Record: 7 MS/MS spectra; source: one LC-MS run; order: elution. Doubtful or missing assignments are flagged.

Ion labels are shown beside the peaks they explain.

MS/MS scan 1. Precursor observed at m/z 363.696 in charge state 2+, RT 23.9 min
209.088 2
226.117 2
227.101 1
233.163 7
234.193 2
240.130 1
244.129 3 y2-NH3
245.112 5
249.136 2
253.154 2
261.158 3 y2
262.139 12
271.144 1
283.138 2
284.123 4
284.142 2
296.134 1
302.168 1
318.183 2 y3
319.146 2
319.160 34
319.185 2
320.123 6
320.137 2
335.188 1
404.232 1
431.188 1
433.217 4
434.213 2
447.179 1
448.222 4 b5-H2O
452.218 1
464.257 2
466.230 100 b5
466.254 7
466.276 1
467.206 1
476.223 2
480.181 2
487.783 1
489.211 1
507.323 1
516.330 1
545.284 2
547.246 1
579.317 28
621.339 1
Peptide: [Gln->pyro-Glu]-QLPSGNK, probability 25%
Observed mass: 725.377 Da

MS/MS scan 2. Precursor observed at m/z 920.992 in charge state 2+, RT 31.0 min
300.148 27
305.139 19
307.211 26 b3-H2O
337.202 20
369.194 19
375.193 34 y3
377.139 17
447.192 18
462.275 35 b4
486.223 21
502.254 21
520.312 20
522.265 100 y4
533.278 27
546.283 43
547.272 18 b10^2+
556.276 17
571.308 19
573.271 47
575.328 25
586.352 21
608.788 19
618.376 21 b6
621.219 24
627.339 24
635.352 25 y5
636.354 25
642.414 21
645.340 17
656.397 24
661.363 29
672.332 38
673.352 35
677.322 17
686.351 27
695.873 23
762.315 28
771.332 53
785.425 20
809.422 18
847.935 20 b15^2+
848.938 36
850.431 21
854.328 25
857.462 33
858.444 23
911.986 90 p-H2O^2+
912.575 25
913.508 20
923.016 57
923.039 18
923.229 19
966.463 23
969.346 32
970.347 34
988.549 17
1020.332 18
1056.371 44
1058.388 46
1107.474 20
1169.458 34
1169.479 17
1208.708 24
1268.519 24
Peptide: KPVHGVMTNEIIFNNK, probability 85%
Mods: none
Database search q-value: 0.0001
From protein: Mucin-5AC (MUC5AC, P98088)
Residues: 4993-5008
Species: Homo sapiens
Observed mass: 1839.969 Da
Apparently also in the isolation window: EAVC[Carbamidomethyl]IVLSDDTC[Carbamidomethyl]SDEK (2+), giving b5 573.27, b6 672.33, b7 785.43, y8 969.35, y9 1056.37, y10 1169.46, y11 1268.52

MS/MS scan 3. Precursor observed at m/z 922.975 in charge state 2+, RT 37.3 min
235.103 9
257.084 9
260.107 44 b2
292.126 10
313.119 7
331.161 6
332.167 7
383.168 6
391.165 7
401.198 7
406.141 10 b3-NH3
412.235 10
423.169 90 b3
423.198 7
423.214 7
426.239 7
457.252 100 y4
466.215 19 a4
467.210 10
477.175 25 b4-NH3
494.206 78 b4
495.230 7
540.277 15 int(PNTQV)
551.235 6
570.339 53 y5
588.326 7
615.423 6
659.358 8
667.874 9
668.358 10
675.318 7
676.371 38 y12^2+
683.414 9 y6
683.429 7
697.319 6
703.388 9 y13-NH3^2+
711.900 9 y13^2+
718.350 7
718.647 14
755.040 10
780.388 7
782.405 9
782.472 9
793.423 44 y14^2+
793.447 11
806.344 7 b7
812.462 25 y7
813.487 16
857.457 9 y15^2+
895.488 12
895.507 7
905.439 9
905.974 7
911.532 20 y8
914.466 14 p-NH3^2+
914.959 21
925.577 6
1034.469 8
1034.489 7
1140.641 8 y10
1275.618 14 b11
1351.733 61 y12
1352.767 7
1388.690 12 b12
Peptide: MQYAPNTQVEILPQGR, probability 99%
Mods: none
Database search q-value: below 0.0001
From protein: Macrophage-capping protein (A0A480LDN1)
Residues: 321-336
Species: Sus scrofa
Observed mass: 1843.935 Da

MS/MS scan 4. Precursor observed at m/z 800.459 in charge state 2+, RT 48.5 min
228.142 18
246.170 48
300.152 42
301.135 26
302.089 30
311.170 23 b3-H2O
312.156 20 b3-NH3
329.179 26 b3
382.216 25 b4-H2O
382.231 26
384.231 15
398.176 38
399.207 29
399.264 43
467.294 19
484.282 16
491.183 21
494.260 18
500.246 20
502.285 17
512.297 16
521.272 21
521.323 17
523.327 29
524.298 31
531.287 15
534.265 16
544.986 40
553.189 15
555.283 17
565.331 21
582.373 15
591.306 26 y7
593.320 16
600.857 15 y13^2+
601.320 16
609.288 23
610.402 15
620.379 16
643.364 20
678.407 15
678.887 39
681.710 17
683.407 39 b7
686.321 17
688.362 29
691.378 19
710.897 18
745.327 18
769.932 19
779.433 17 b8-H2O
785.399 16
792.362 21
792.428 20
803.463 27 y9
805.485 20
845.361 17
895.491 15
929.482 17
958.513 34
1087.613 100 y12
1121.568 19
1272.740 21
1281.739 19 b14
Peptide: NLTALGLNLVASGGTAK, probability 90%
Mods: none
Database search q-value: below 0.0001
From protein: Bifunctional purine biosynthesis protein ATIC (ATIC, P31939)
Residues: 23-39
Species: Homo sapiens
Observed mass: 1598.903 Da

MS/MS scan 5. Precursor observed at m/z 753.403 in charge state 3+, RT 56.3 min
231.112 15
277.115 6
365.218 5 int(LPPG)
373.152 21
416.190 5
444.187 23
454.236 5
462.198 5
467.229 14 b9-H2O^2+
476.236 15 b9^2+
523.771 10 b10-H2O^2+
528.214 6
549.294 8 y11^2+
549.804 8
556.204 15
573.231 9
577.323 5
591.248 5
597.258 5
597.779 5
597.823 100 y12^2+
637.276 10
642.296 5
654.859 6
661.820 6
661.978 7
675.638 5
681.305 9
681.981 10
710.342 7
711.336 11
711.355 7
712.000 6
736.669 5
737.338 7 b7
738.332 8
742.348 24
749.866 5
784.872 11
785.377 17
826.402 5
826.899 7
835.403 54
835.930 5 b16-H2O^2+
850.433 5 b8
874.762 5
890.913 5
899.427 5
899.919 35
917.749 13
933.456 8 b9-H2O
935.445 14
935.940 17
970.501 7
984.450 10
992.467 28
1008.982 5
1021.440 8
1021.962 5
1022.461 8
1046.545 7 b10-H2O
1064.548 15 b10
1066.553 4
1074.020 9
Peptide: NNGHSVQLTLPPGLEMALGPGR, probability 60%
Observed mass: 2257.187 Da

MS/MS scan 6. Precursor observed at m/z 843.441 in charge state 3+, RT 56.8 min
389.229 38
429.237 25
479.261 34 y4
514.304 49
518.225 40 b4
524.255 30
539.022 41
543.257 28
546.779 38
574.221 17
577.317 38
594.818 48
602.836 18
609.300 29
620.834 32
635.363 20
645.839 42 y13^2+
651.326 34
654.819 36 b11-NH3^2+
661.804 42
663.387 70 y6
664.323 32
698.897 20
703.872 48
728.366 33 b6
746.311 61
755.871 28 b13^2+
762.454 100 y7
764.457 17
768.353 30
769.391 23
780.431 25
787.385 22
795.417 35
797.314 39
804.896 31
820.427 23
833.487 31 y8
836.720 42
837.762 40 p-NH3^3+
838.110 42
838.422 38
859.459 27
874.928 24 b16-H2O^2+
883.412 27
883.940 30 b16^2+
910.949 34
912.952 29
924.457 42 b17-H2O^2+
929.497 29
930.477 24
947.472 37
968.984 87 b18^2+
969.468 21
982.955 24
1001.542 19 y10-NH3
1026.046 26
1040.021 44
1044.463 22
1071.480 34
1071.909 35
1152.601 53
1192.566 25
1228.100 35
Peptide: KEMEPISIYFSQGGQAVAIGQFK, probability 90%
Mods: none
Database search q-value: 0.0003
From protein: V-set and immunoglobulin domain-containing protein 1 (VSIG1, Q86XK7)
Residues: 65-87
Species: Homo sapiens
Observed mass: 2527.301 Da

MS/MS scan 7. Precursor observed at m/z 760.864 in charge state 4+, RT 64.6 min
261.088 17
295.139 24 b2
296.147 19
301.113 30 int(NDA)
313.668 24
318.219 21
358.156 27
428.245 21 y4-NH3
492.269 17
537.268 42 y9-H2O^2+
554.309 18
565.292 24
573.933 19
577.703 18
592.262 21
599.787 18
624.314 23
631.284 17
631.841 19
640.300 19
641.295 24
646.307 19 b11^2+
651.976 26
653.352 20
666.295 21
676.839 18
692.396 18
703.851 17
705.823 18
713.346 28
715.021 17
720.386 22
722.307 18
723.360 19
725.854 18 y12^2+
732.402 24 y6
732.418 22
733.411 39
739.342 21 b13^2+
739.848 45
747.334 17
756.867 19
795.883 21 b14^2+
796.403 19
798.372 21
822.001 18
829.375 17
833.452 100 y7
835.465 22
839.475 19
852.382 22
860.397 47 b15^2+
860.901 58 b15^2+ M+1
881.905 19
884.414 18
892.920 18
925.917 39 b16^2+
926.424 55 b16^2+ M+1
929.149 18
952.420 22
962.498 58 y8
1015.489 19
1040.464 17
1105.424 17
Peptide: FFEEVNDPAKNDALEMVEETTWQGLK, probability 90%
Mods: none
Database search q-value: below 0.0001
From protein: Very long-chain specific acyl-CoA dehydrogenase, mitochondrial (ACADVL, P49748)
Residues: 112-137
Species: Homo sapiens
Observed mass: 3039.427 Da

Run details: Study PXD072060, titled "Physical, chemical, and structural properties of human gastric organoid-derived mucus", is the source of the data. Species listed for the study: Homo sapiens and Sus scrofa domesticus. Digestion was done with trypsin. Which instrument? Bruker Daltonics timsTOF series.